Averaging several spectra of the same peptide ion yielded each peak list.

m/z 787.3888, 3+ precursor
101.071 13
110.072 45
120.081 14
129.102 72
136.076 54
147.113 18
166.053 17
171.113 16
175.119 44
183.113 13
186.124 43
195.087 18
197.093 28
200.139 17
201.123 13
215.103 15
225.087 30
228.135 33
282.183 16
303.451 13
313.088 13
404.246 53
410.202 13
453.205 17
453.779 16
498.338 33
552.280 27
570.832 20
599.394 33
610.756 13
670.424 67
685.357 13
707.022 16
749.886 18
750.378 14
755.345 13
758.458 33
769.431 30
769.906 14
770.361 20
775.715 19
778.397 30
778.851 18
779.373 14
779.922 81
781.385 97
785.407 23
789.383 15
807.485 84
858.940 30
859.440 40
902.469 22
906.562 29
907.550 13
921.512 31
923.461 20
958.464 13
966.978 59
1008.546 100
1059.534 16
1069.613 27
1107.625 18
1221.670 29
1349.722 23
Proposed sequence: [Acetyl]-AEGKSEFAENDAYVHATPLIR
Posterior probability: 60%
Alternative assignments: AEGK[Acetyl]SEFAENDAYVHATPLIR - 35%
The doubt is over which residue is modified.
Taxon: Escherichia coli
Labelled peaks, assuming the first: y1 175.119; y4 498.338; y5 599.394; y6 670.424; y7 807.485; y7++ 404.246; y8 906.562; y8++ 453.779; y9 1069.613; y10++ 570.832; y12++ 685.357; y13++ 749.886; y14++ 785.407; y15++ 858.940; y16++ 923.461; y17++ 966.978; y19++ 1059.534; b11++ 610.756; y17-NH3++ 958.464; b2-H2O 225.087; b4-H2O 410.202; a2 215.103; precursor-H2O+++ 781.385; internal-GK 186.124; imm(H) 110.072; imm(F) 120.081; imm(Y) 136.076; y13++ isotope 750.378; y15++ isotope 859.440; y8 isotope 907.550

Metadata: Taxon: Escherichia coli. Which fragmentation method? HCD.